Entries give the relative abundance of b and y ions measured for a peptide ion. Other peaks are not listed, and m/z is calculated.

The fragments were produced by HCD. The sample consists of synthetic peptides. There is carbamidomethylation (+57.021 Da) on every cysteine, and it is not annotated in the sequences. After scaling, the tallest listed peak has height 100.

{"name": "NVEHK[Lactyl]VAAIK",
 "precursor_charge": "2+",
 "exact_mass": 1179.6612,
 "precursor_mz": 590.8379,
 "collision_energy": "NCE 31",
 "mz": [147.113,214.119,260.197,331.234,343.161,390.206,402.271,419.761,425.725,461.243,480.220,484.282,501.340,533.816,680.336,701.456,779.405,838.515,850.442,921.479,967.557,1034.563],
 "abundance": [100,48,40,14,7,5,22,17,10,4,14,16,19,18,33,34,19,43,26,57,59,11],
 "ion": ["y1","b2","y2","y3","b3","b6²⁺","y4","y7²⁺","b7²⁺","b8²⁺","b4","y8²⁺","y5","y9²⁺","b5","y6","b6","y7","b7","b8","y8","b9"]}

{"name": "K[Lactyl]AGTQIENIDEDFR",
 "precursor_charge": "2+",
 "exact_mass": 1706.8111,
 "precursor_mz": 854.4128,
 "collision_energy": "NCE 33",
 "mz": [175.119,272.160,322.187,329.182,430.230,437.214,558.288,566.257,681.284,794.368,908.411,1037.453,1150.537,1278.596,1379.644,1436.665,1507.702],
 "abundance": [34,32,100,39,14,11,10,29,35,13,36,72,56,24,12,50,20],
 "ion": ["y1","b2","y2","b3","b4","y3","b5","y4","y5","y6","y7","y8","y9","y10","y11","y12","y13"]}

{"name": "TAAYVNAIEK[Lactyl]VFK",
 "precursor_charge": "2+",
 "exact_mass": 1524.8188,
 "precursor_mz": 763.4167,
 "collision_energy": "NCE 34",
 "mz": [147.113,173.092,244.129,294.181,393.250,407.193,506.261,593.366,691.341,722.408,835.492,906.529,1020.572,1119.641,1282.704,1353.741],
 "abundance": [11,95,100,19,16,18,3,27,2,33,31,27,78,45,17,9],
 "ion": ["y1","b2","b3","y2","y3","b4","b5","y4","b7","y5","y6","y7","y8","y9","y10","y11"]}

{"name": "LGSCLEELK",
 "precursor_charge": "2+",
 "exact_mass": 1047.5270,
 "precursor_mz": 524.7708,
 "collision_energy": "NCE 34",
 "mz": [147.113,171.113,258.145,260.197,389.239,396.202,418.175,439.718,518.282,631.366,791.397,878.429,935.450],
 "abundance": [27,26,5,23,12,6,5,3,19,28,21,35,100],
 "ion": ["y1","b2","b3","y2","y3","y6²⁺","b4","y7²⁺","y4","y5","y6","y7","y8"]}

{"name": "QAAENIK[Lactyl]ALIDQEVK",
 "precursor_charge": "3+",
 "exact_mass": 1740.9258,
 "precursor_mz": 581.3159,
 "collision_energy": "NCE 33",
 "mz": [147.113,200.103,246.181,271.140,375.224,400.183,414.217,503.282,514.226,618.309,627.310,731.393,827.426,844.477,898.463,915.515,1115.631],
 "abundance": [21,6,11,8,11,9,16,25,28,73,25,77,9,55,7,100,15],
 "ion": ["y1","b2","y2","b3","y3","b4","b7²⁺","y4","b5","y5","b6","y6","b7","y7","b8","y8","y9"]}

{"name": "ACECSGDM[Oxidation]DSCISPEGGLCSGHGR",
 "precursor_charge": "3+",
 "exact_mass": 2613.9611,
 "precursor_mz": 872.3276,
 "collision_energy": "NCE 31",
 "mz": [175.119,232.140,257.130,369.199,426.221,450.709,513.253,673.283,786.368,787.346,843.389,844.859,900.410,927.264,1489.470,1688.712,1950.774],
 "abundance": [37,100,5,27,60,8,97,23,4,9,19,3,44,3,4,8,3],
 "ion": ["y1","y2","y5²⁺","y3","y4","y9²⁺","y5","y6","y7","y15²⁺","y8","y16²⁺","y9","b8","b13","y16","y18"]}

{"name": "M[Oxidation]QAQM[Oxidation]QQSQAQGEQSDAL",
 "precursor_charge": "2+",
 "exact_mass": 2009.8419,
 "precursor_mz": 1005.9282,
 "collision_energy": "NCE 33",
 "mz": [132.102,203.139,276.101,347.138,405.198,475.197,533.257,622.232,719.321,750.291,847.379,878.349,918.416,965.382,1093.440,1164.477],
 "abundance": [8,27,100,85,10,95,25,53,9,39,14,52,17,22,14,28],
 "ion": ["y1","y2","b2","b3","y4","b4","y5","b5","y7","b6","y8","b7","y9","b8","b9","b10"]}

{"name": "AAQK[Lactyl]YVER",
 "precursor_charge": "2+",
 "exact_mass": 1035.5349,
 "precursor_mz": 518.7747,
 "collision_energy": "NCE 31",
 "mz": [136.074,143.081,175.119,271.140,283.650,304.162,383.708,403.230,447.738,471.256,483.256,566.293,634.320,733.388,766.409,862.430,894.468,965.505],
 "abundance": [9,44,43,13,2,30,5,42,16,12,7,100,1,1,81,2,48,3],
 "ion": ["immonium Y","b2","y1","b3","y4²⁺","y2","y5²⁺","y3","y6²⁺","b4","y7²⁺","y4","b5","b6","y5","b7","y6","y7"]}

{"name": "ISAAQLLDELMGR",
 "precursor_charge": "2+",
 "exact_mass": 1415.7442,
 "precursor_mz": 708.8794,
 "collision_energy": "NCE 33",
 "mz": [175.119,201.123,232.140,272.160,343.198,471.256,476.265,584.340,605.308,720.334,833.419,946.503,1074.561,1145.598,1216.635,1242.640,1303.667],
 "abundance": [86,100,12,12,12,21,13,8,38,32,46,48,23,21,15,8,18],
 "ion": ["y1","b2","y2","b3","b4","b5","y4","b6","y5","y6","y7","y8","y9","y10","y11","b12","y12"]}